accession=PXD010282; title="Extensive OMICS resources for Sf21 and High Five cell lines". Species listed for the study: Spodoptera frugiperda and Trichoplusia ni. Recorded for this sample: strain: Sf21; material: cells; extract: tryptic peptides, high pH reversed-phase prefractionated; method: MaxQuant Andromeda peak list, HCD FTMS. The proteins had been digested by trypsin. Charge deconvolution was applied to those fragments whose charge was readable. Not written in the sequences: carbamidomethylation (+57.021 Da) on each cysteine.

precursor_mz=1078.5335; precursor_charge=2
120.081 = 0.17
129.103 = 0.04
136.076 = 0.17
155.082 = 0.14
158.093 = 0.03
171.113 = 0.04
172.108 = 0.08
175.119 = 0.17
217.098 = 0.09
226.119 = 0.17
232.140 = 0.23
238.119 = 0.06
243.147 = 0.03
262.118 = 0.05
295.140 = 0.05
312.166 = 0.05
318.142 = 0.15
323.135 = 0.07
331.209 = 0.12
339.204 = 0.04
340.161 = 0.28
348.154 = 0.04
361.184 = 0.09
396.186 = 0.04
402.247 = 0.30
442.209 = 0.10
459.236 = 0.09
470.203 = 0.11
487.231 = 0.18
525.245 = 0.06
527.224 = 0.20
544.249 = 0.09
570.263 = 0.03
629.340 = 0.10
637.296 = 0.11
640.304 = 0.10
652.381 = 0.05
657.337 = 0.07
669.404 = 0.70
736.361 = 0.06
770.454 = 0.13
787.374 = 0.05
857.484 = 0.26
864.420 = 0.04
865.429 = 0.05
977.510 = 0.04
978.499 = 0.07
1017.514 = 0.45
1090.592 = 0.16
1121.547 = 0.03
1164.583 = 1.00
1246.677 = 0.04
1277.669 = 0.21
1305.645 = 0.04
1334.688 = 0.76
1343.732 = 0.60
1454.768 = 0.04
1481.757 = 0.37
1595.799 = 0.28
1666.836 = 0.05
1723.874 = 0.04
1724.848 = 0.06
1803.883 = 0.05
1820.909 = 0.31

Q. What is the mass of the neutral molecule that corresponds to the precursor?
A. M = (m/z − 1.00728) × 2 = 2155.052 Da.

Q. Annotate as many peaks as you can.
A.
| m/z | ion |
|---|---|
| 120.081 | imm F |
| 155.082 | PG internal |
| 158.093 | y1-NH3 |
| 171.113 | GI internal |
| 175.119 | y1 |
| 217.098 | b2-H2O |
| 226.119 | PGA internal |
| 232.140 | y2 |
| 262.118 | NF internal |
| 318.142 | b3-H2O |
| 331.209 | y3 |
| 339.204 | PGIA internal |
| 340.161 | PGAN internal |
| 402.247 | y4 |
| 487.231 | PGANF internal |
| 544.249 | PGANFG internal |
| 652.381 | y7-NH3 |
| 669.404 | y7 |
| 770.454 | y8 |
| 857.484 | y9 |
| 1017.514 | y10 |
| 1121.547 | b11-H2O |
| 1164.583 | y11 |
| 1277.669 | y12 |
| 1334.688 | y13 |
| 1481.757 | y14 |
| 1595.799 | y15 |
| 1666.836 | y16 |
| 1803.883 | y18-NH3 |
| 1820.909 | y18 |

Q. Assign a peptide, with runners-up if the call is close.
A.
#1 FSTPGANFGIFCSTPGIAVGR (prob. 99%)

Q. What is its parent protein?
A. Enoyl-CoA hydratase domain-containing protein 3, mitochondrial (SFRICE_003941, A0A2H1VE24, Spodoptera frugiperda), residues 162 to 182; it is shared, with other genes numbering 1.

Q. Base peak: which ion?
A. Identity of m/z 1164.583: y11 - the last 11 residues (FCSTPGIAVGR), charge 1+.

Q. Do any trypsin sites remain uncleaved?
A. No.

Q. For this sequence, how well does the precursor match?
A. We calculate m/z 1078.5333, so the error is +0.2 ppm.